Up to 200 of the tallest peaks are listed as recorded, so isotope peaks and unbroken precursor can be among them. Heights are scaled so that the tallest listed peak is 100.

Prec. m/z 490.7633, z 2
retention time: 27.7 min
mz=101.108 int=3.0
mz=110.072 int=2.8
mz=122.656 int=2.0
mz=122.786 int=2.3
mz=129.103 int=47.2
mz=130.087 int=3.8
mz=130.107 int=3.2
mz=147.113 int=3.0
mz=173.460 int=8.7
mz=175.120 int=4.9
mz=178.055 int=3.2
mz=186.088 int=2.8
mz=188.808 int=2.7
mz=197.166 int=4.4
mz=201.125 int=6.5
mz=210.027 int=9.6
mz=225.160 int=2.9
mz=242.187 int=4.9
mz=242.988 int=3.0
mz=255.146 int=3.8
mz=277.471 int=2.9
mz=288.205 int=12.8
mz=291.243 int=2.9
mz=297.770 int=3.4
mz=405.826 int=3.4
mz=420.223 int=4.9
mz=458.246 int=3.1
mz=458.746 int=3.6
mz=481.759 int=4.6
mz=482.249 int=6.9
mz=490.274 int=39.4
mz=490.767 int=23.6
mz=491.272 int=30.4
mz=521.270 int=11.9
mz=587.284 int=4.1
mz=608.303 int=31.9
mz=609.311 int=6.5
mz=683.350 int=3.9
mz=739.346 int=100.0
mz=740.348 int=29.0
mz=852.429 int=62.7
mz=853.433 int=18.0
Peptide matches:
  KLMSTGTSR (0.99)
Elemental formula: C39H73N13O14S
Monoisotopic mass: 979.5121 Da
Intensity explained: 59%
Backbone bonds with an ion: 6 of 8
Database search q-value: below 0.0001
Protein match: Coronin-2A (CORO2A, Q92828)
Taxon: Homo sapiens
Measured neutral mass: 979.512 Da
Stretches of unproven order: G6-S8
Identified fragments: a1 101.108, y1 175.120, b2-17 225.160, b2 242.187, y4 420.223, prec-18^2 481.759, prec-17^2 482.249, prec^2 490.767, y5 521.270, y6 608.303, y6 13C 609.311, y7 739.346, y7 13C 740.348, y8 852.429, y8 13C 853.433

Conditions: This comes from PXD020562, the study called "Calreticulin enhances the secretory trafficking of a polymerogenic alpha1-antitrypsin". The sample originates from Homo sapiens. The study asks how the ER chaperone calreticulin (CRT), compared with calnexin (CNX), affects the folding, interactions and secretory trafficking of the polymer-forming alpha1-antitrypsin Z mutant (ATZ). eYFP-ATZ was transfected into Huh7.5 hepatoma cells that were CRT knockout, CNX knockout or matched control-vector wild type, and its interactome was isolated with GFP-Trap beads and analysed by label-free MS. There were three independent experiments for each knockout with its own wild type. Conditions of this sample: strain: Huh7.5; material: hepatoma cells; treatment: transfected with eYFP-ATZ; extract: GFP-Trap pull-down of eYFP-ATZ. Protease for the digest: trypsin. Precursors were fragmented using HCD.